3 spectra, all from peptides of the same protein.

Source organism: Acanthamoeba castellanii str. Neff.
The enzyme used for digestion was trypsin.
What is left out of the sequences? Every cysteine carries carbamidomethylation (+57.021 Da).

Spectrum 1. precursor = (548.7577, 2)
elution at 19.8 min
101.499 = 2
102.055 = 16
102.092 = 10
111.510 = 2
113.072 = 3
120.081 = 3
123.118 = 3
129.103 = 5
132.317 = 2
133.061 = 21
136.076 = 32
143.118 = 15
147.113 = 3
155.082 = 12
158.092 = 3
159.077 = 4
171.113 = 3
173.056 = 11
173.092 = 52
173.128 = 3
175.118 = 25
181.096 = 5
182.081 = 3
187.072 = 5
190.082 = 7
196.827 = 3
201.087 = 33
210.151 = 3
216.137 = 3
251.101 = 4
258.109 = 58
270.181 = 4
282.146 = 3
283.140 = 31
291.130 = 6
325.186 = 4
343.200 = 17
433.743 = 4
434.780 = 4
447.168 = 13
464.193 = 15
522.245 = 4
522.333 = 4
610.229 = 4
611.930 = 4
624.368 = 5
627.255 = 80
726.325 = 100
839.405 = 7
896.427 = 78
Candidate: AEGLVYCER (99%)
What each peak is:
101.499 = 2 <n/a>
102.055 = 16 <Imm-E>
102.092 = 10 <n/a>
111.510 = 2 <n/a>
113.072 = 3 <n/a>
120.081 = 3 <n/a>
123.118 = 3 <n/a>
129.103 = 5 <n/a>
132.317 = 2 <n/a>
133.061 = 21 <n/a>
136.076 = 32 <Imm-Y>
143.118 = 15 <internal-GL-28>
147.113 = 3 <n/a>
155.082 = 12 <n/a>
158.092 = 3 <y1-17>
159.077 = 4 <internal-EG-28>
171.113 = 3 <internal-GL>
173.056 = 11 <n/a>
173.092 = 52 <a2>
173.128 = 3 <n/a>
175.118 = 25 <y1>
181.096 = 5 <n/a>
182.081 = 3 <n/a>
187.072 = 5 <internal-EG>
190.082 = 7 <n/a>
196.827 = 3 <n/a>
201.087 = 33 <b2>
210.151 = 3 <n/a>
216.137 = 3 <n/a>
251.101 = 4 <n/a>
258.109 = 58 <b3>
270.181 = 4 <internal-GLV>
282.146 = 3 <n/a>
283.140 = 31 <n/a>
291.130 = 6 <n/a>
325.186 = 4 <n/a>
343.200 = 17 <n/a>
433.743 = 4 <n/a>
434.780 = 4 <n/a>
447.168 = 13 <y3-17>
464.193 = 15 <y3>
522.245 = 4 <n/a>
522.333 = 4 <n/a>
610.229 = 4 <y4-17>
611.930 = 4 <n/a>
624.368 = 5 <n/a>
627.255 = 80 <y4>
726.325 = 100 <y5>
839.405 = 7 <y6>
896.427 = 78 <y7>

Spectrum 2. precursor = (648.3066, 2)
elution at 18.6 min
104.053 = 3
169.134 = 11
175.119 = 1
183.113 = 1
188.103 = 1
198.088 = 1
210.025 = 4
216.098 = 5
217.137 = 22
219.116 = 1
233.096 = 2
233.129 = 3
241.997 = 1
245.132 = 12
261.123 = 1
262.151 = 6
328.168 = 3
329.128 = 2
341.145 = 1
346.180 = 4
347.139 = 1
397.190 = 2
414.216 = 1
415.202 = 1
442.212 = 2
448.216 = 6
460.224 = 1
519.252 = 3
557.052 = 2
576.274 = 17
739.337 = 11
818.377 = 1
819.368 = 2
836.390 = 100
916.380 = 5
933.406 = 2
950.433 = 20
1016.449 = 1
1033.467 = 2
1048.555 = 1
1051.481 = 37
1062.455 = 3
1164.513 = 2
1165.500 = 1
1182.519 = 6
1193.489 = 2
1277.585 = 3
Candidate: IMTNPYGAGESR (99%)
What each peak is:
104.053 = 3 <Imm-M>
169.134 = 11 <n/a>
175.119 = 1 <y1>
183.113 = 1 <n/a>
188.103 = 1 <internal-TN-28>
198.088 = 1 <internal-TN-18>
210.025 = 4 <n/a>
216.098 = 5 <internal-TN>
217.137 = 22 <a2>
219.116 = 1 <n/a>
233.096 = 2 <internal-MT>
233.129 = 3 <internal-PY-28>
241.997 = 1 <n/a>
245.132 = 12 <b2>
261.123 = 1 <internal-PY>
262.151 = 6 <y2>
328.168 = 3 <b3-18>
329.128 = 2 <internal-MTN-18>
341.145 = 1 <n/a>
346.180 = 4 <b3>
347.139 = 1 <internal-MTN>
397.190 = 2 <n/a>
414.216 = 1 <n/a>
415.202 = 1 <n/a>
442.212 = 2 <b4-18>
448.216 = 6 <y4>
460.224 = 1 <b4>
519.252 = 3 <y5>
557.052 = 2 <n/a>
576.274 = 17 <y6>
739.337 = 11 <y7>
818.377 = 1 <y8-18>
819.368 = 2 <y8-17>
836.390 = 100 <y8>
916.380 = 5 <n/a>
933.406 = 2 <y9-17>
950.433 = 20 <y9>
1016.449 = 1 <b10-18>
1033.467 = 2 <y10-18>
1048.555 = 1 <n/a>
1051.481 = 37 <y10>
1062.455 = 3 <n/a>
1164.513 = 2 <y11-18>
1165.500 = 1 <y11-17>
1182.519 = 6 <y11>
1193.489 = 2 <n/a>
1277.585 = 3 <n/a>

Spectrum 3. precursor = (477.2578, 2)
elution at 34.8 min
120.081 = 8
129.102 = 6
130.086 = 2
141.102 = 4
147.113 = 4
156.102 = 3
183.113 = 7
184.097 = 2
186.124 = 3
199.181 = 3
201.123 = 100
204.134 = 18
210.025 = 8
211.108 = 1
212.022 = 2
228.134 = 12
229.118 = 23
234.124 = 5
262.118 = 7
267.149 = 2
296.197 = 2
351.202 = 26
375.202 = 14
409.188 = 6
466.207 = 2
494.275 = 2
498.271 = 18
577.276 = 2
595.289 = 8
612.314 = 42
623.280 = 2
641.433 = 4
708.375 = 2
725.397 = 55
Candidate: DLINFFGK (99%)
What each peak is:
120.081 = 8 <Imm-F>
129.102 = 6 <y1-18>
130.086 = 2 <y1-17>
141.102 = 4 <n/a>
147.113 = 4 <y1>
156.102 = 3 <n/a>
183.113 = 7 <n/a>
184.097 = 2 <n/a>
186.124 = 3 <y2-18>
199.181 = 3 <n/a>
201.123 = 100 <a2>
204.134 = 18 <y2>
210.025 = 8 <n/a>
211.108 = 1 <b2-18>
212.022 = 2 <n/a>
228.134 = 12 <internal-IN>
229.118 = 23 <b2>
234.124 = 5 <internal-NF-28>
262.118 = 7 <internal-NF>
267.149 = 2 <n/a>
296.197 = 2 <n/a>
351.202 = 26 <y3>
375.202 = 14 <internal-INF>
409.188 = 6 <internal-NFF>
466.207 = 2 <internal-NFFG>
494.275 = 2 <n/a>
498.271 = 18 <y4>
577.276 = 2 <n/a>
595.289 = 8 <y5-17>
612.314 = 42 <y5>
623.280 = 2 <n/a>
641.433 = 4 <n/a>
708.375 = 2 <y6-17>
725.397 = 55 <y6>

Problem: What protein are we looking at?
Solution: CBS domain containing protein (ACA1_077280, L8GM13).

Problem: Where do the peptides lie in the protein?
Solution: IMTNPYGAGESR (72-83), DLINFFGK (128-135), AEGLVYCER (264-272).

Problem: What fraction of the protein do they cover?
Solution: They cover 9% of the protein, 29 of its 318 residues.